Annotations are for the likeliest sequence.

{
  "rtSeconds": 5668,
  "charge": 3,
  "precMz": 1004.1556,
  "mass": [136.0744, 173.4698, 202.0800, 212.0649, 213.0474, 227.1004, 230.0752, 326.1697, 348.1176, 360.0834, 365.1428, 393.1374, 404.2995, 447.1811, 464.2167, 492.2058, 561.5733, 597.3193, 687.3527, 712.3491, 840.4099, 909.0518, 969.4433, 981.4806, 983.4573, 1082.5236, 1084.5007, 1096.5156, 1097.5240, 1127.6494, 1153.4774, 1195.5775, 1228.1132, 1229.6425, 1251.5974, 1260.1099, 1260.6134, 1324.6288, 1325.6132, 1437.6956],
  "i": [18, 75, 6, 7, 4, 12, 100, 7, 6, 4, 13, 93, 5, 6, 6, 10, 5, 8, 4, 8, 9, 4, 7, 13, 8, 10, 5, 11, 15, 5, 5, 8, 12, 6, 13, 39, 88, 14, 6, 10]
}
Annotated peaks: 981.4806 = y8 | 1096.5156 = y9 +D | 1195.5775 = y10 +V | 1324.6288 = y11 +E | 1437.6956 = y12 +I | 840.4099 = y14++ +EI | 1097.5240 = y19++ | 1260.1099 = y22++ +PEV | 230.0752 = b2 +DN | 393.1374 = b3 +Y | 492.2058 = b4 +V | 1260.6134 = y11-CH4SO | 1228.1132 = y22-CH4SO++ | 1251.5974 = y22-NH3++ | 212.0649 = b2-H2O | 213.0474 = b2-NH3 | 202.0800 = a2 | 365.1428 = a3 | 227.1004 = int PE | 326.1697 = int VPE | 597.3193 = int PEVSAL | 136.0744 = imm. Y
Ranked matches: {"DNYVPEVSALDQEIIEVDTDTKEM(+15.99)LK": "90%"}
Intensity explained: 74% | Neutral mass: 3009.445 Da

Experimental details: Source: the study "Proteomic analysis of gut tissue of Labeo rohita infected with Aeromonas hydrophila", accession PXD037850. Species: Labeo rohita. Sample details: material: intestine tissue; treatment: vehicle (PBS injection); time: 48 hours post infection. The proteins had been digested by trypsin. Fragment spectra were generated by HCD and measured on Orbitrap Fusion.